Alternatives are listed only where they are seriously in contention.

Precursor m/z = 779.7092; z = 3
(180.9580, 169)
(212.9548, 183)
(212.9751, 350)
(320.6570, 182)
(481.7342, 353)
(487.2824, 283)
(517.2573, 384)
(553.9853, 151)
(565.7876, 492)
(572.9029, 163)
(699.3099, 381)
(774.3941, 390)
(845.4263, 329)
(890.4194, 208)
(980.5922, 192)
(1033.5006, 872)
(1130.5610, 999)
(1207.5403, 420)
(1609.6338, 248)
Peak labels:
487.28	y5
774.39	y8 +GET
845.43	y9 +A
1130.56	y12 +PST
565.79	y12++
320.66	b7++
481.73	b10++ +PPQ
1033.50	b11 +A
517.26	b11++
1207.54	b12 +C(pam)
Top candidate: KGDQGGPPPQAC(pam)PSTAGETPSGVK
Conf.: fairly high
PTMs: propionamide on C12
Precursor error: -0.4 ppm
From protein: Translation initiation factor eIF2B subunit delta (EIF2B4, Q3T058)
Species: Bos taurus
Precursor neutral mass: 2336.106 Da

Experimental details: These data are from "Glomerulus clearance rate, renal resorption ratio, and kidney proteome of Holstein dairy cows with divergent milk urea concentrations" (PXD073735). The analysed material came from Bos taurus. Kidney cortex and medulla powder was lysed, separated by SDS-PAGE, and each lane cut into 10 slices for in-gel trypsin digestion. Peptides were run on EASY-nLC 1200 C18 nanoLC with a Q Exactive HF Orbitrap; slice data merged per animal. Sample conditions: strain: German Holstein; material: kidney cortex and medulla; medium: total mixed ration, 15% crude protein. Peptides were produced with trypsin as the protease. Mass spectrometer: Q Exactive HF.